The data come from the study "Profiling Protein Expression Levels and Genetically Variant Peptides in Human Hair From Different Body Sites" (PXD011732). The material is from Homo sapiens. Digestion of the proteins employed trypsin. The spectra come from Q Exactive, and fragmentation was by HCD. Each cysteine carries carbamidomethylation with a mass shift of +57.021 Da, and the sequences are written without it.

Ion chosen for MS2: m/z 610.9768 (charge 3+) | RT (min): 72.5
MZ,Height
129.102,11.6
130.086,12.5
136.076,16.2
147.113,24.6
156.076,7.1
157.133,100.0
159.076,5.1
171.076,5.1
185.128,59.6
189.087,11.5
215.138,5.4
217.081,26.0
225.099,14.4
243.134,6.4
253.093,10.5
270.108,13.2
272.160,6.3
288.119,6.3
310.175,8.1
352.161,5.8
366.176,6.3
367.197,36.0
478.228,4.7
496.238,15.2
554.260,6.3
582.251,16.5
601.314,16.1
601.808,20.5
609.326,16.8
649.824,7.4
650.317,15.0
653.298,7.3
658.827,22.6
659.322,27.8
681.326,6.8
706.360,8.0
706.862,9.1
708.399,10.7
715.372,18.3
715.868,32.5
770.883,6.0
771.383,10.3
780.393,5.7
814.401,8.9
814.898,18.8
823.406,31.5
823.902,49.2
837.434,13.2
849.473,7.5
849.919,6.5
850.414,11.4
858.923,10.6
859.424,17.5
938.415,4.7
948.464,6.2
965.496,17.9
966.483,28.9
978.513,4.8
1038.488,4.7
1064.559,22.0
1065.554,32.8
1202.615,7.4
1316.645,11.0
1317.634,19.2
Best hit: LASELN(deam)HVQ(deam)EVLEGYK (very likely)
PTMs: deamidation on N6 and deamidation on Q9
Theoretical neutral mass: 1829.9047 Da
Matched intensity: 75%
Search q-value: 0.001
Neutral mass: 1829.909 Da
Stretches of unproven order: none
Peaks accounted for:
ion	m/z
y1	147.113
y2	310.175
y3	367.197
y4	496.238
y5	609.326
y6	708.399
y7	837.434
y8	966.483
y9	1065.554
y10	1202.615
y10^2	601.808
y11	1317.634
y11^2	659.322
y12^2	715.868
y13^2	780.393
y14^2	823.902
y15^2	859.424
b2	185.128
b3	272.160
y1-18	129.102
y1-17	130.086
y4-18	478.228
y8-18	948.464
y11-18^2	650.317
y12-18^2	706.862
y13-18^2	771.383
y14-18^2	814.898
y15-18^2	850.414
a2	157.133
internal AS	159.076
internal SE-28	189.087
internal EL-28	215.138
internal SE	217.081
internal N(deam)H-28	225.099
internal EL	243.134
internal N(deam)H	253.093
internal ASE-18	270.108
internal ASE	288.119
internal N(deam)HV	352.161
internal LN(deam)H	366.176
imm Y	136.076